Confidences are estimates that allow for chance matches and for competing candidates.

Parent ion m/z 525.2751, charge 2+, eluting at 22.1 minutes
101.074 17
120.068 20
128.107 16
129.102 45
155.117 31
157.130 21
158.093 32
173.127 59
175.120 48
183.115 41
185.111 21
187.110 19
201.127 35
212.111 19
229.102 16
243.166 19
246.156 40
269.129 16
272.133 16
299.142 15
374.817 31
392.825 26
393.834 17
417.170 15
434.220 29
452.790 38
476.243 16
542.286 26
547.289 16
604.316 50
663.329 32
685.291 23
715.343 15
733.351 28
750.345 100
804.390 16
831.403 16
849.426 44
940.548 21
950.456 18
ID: VTVSTQMAGR (99%)
Modifications: none; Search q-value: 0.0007; Protein: Protein translocase subunit SecA 2 (secA2, Q8NQJ4); Location: 478-487
Identified fragments: 158.093: y(1)-NH3; 173.127: a(2); 175.120: y(1); 183.115: b(2)-H2O; 434.220: y(4); 663.329: y(6); 750.345: y(7); 831.403: y(8)-H2O; 849.426: y(8); 950.456: y(9)

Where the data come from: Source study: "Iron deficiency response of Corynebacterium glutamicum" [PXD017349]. Species of origin: Corynebacterium glutamicum ATCC 13032. Recorded for this sample: strain: ATCC 13032; genotype: wild type; material: cells; medium: glucose minimal medium; time: late exponential phase; treatment: regular iron; dose: 36 µM iron. Enzyme used for proteolysis: trypsin. Acquired on TripleTOF 6600.